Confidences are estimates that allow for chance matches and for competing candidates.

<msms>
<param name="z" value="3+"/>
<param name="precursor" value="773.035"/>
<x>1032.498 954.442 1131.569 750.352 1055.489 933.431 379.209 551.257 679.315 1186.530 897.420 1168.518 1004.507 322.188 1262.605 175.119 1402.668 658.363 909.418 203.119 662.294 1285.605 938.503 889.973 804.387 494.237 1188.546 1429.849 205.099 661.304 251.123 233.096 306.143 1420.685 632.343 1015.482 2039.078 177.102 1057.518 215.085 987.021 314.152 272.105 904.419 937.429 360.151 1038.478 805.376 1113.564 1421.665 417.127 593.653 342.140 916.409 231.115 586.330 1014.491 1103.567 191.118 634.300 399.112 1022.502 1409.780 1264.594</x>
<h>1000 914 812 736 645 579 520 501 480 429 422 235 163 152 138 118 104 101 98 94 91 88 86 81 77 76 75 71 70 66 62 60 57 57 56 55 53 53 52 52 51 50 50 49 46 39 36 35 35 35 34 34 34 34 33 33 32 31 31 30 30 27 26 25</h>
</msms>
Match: KFLQDGDEVVMTGFAQGDGFR, probability 99%
Molecular formula: C102H153N27O33S; Calculated monoisotopic mass: 2316.0845 Da; Protein's organism: Nematostella vectensis; Order not shown by the fragments: K1-D5, G6-D7
Marked peaks: y1 175.12; y2 322.19; y3 379.21; y4 494.24; y5 551.26; y6 679.32; y7 750.35; y8 897.42; y9 954.44; y10 1055.49; y11 1186.53; y12 1285.61; b5 632.34; b7 804.39; b8 933.43; b9 1032.50; b10 1131.57; b11 1262.61; b13 1420.69; y6-H2O 661.30; y6-NH3 662.29; y11-H2O 1168.52; y12-H2O^2+ 634.30; b8-NH3 916.41; b9-H2O 1014.49; b10-H2O 1113.56; b13-H2O 1402.67; a9 1004.51; a10 1103.57; internal GF-CO 177.10; internal VM-CO 203.12; internal GF 205.10; internal MT-H2O 215.09; internal VM 231.12; internal MT 233.10; internal TGF 306.14; internal DGDE 417.13

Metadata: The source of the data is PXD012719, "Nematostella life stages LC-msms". Biological source: Nematostella vectensis. Proteolysis: trypsin. Run on Q Exactive. The peak lists were processed by MaxQuant, which moves fragments of known charge to their 1+ m/z.